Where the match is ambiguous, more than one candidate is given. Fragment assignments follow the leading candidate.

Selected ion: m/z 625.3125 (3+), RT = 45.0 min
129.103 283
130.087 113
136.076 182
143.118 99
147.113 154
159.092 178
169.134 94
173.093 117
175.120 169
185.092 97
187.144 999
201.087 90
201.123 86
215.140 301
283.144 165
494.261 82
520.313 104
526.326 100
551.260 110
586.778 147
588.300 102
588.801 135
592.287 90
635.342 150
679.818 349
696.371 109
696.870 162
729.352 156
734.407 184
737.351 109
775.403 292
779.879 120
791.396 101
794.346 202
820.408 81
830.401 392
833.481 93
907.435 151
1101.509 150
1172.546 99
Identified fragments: {"159.092": "imm(W)", "175.120": "y1", "187.144": "a2", "201.123": "internal-TV", "215.140": "b2", "551.260": "y9++", "586.778": "y10++", "592.287": "y4", "679.818": "y11++", "729.352": "y12++", "779.879": "y13++", "794.346": "y6", "830.401": "y14++", "907.435": "y7", "1101.509": "y9", "1172.546": "y10"}
Putative peptide: TLTTVWAGHLSDEC[+57.0215]KR
Conf.: near certain, 99%
Modified residues: carbamidomethylation on C14
Molecular formula: C80H128N24O26S
Calculated mass: 1872.9152 Da
Taxon: Ectocarpus siliculosus
Neutral mass: 1872.916 Da
Residues whose order the peaks leave open: T1-L2, G8-H9, S11-D12, E13-K15

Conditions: Organism of origin: Ectocarpus siliculosus. Recorded for this sample: strain: Ec32; material: histones from isolated nuclei; extract: acid-extracted histones, SDS-PAGE gel band, protease digest. Proteolysis was carried out with trypsin. For these measurements the instrument was Q Exactive HF-X and fragmentation was done by HCD.